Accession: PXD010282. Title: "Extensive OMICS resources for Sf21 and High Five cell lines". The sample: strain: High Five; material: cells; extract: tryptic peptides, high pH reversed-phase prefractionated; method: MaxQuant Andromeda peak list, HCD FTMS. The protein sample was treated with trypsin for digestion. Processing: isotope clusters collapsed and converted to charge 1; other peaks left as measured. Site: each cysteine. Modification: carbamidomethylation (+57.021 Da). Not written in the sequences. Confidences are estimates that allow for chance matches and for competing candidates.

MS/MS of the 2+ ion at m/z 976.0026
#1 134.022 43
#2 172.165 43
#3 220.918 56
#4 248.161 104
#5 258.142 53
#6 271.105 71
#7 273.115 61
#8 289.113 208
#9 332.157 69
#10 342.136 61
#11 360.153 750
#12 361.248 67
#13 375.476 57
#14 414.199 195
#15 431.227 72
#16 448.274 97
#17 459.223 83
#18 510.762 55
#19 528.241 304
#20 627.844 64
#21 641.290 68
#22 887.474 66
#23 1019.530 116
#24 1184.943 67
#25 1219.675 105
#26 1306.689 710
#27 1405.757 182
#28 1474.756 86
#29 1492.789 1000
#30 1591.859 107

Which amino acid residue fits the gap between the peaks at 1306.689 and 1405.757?
Spacing 99.068 -> valine (V), residue mass 99.068.

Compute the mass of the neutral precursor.
1949.991 Da, i.e. (m/z − 1.00728) × 2.

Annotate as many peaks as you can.
1492.789 y14 | 360.153 b4 | 1306.689 y12 | 528.241 b6-H2O | 289.113 b3 | 1405.757 y13 | 1019.530 y9 | 1591.859 y15 | 1219.675 y11 | 248.161 y2 | 448.274 y4 | 1474.756 y14-H2O | 459.223 b5 | 431.227 a5 | 271.105 b3-H2O | 332.157 a4 | 361.248 y3 | 887.474 y8-NH3 | 342.136 b4-H2O

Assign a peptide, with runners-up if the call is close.
  SSNAVSVSSLDQNTLSITK: 99%

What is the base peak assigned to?
Ion y14 is the peak at m/z 1492.789: the last 14 residues (SVSSLDQNTLSITK), charge 1+.

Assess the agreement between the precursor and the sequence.
m/z calculated: 976.0026. Resulting error: 0.0 ppm.

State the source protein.
Large ribosomal subunit protein uL4m (LOC113497612, A0A7E5VXE2, Trichoplusia ni), residues 24 to 42.